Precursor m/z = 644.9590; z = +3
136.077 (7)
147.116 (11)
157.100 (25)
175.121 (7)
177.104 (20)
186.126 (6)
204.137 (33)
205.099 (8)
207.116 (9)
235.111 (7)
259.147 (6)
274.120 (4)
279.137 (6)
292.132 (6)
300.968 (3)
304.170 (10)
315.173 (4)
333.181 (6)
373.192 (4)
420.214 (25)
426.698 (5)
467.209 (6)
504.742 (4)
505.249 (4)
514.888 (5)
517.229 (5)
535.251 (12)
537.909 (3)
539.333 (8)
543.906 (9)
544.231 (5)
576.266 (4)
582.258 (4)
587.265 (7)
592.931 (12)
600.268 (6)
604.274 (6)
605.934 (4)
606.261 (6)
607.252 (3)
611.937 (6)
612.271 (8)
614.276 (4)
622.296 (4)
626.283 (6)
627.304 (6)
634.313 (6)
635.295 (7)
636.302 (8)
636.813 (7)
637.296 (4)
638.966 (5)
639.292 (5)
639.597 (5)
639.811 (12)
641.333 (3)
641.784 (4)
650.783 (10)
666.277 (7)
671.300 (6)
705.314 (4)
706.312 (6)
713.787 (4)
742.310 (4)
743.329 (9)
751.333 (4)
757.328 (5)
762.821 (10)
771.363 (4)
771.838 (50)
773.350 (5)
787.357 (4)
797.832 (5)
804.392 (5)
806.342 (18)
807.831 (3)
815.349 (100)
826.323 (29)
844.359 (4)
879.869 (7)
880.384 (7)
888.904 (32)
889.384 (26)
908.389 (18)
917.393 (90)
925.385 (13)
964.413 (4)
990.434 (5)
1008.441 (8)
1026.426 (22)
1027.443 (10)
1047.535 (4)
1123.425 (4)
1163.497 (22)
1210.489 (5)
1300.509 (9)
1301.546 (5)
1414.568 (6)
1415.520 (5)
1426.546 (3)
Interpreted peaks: 815.349 y15^2+, 917.393 y17^2+, 771.838 y14^2+, 204.137 y2, 826.323 y7, 157.100 b2, 420.214 y4, 1026.426 y9, 1163.497 y10, 177.104 internal GF-CO, 806.342 y15-H2O^2+, 908.389 y17-H2O^2+, 925.385 y8, 147.116 y1, 650.783 y11^2+, 304.170 b3, 762.821 y14-H2O^2+, 543.906 y15^3+, 743.329 y13^2+, 207.116 internal FS-CO, 612.271 y17^3+ 13C, 205.099 internal GF, 666.277 y6, 235.111 internal FS, 879.869 y16-H2O^2+, 880.384 y16-NH3^2+, 333.181 y3, 186.126 y2-H2O, 611.937 y17^3+, 292.132 internal GFS, 517.229 y5-H2O, 757.328 b14^2+, 315.173 y3-H2O, 274.120 internal GFS-H2O, 582.258 y10^2+, 505.249 b6, 504.742 b10^2+, 641.784 y11-H2O^2+, 373.192 b4-H2O
Proposed sequence: VGFSGGQHHTVC(+57.02)MDSEGK
Confidence in the match: 0.99
Mods: carbamidomethylation on C12
Calculated monoisotopic mass: 1931.8254 Da
Precursor mass error: +15.4 ppm
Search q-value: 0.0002
Neutral mass: 1931.855 Da
Residues whose order the peaks leave open: M13-D14

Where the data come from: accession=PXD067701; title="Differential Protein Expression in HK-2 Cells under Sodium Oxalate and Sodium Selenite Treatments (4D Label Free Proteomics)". Taxon: Homo sapiens. Sample details: strain: HK-2; material: cells; treatment: sodium oxalate. The digestion used trypsin. MS2 spectra: HCD, acquired on Q Exactive.